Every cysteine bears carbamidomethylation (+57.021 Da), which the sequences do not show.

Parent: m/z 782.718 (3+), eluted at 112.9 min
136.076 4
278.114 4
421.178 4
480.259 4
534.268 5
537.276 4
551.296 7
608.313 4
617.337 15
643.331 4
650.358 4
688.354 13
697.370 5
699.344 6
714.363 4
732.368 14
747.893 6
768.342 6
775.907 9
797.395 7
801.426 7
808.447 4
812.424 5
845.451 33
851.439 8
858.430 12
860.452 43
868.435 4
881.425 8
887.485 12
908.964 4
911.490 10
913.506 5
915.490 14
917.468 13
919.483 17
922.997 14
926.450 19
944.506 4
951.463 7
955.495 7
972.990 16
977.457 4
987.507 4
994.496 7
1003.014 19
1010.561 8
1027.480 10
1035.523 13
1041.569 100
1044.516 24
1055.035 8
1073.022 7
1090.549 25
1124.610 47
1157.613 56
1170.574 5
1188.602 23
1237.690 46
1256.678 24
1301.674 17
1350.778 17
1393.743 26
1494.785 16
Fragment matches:
617.34	y5
732.37	y6
845.45	y7
944.51	y8
1041.57	y9
1188.60	y10
1301.67	y11
919.48	y17 2+
278.11	b2
714.36	y6-H2O
1124.61	y10-CH4SO
1237.69	y11-CH4SO
1350.78	y12-CH4SO
887.49	y17-CH4SO 2+
977.46	b18-H2O 2+
136.08	imm Y
Shortlist:
1) YNCAGTGAHLIM[Oxidation]PVLDNQISR, 0.90
Modified residues: oxidation on M12 | Matched intensity: 40% | Cleavages seen: 9 of 20 | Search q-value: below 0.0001 | Measured neutral mass: 2345.132 Da | Residues whose order the peaks leave open: Y1-N2, C3-A4, G5-L10, N17-R21

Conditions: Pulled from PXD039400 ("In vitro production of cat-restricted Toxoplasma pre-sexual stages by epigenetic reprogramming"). The study's record names Homo sapiens and Toxoplasma gondii RH. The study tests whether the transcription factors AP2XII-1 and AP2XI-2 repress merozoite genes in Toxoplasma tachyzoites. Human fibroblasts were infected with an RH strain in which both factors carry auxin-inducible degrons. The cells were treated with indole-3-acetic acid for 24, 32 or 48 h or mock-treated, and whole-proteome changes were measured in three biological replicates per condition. Experimental condition: strain: RH AP2XII-1 mAID / AP2XI-2 mAID; material: infected human foreskin fibroblast cells; genotype: AP2XII-1 and AP2XI-2 conditional double knockdown (auxin-inducible degron); treatment: indole-3-acetic acid (AP2 depletion); time: 48 h; medium: DMEM with 10% fetal bovine serum. The peptides result from digestion with trypsin. Acquired on Q Exactive HF.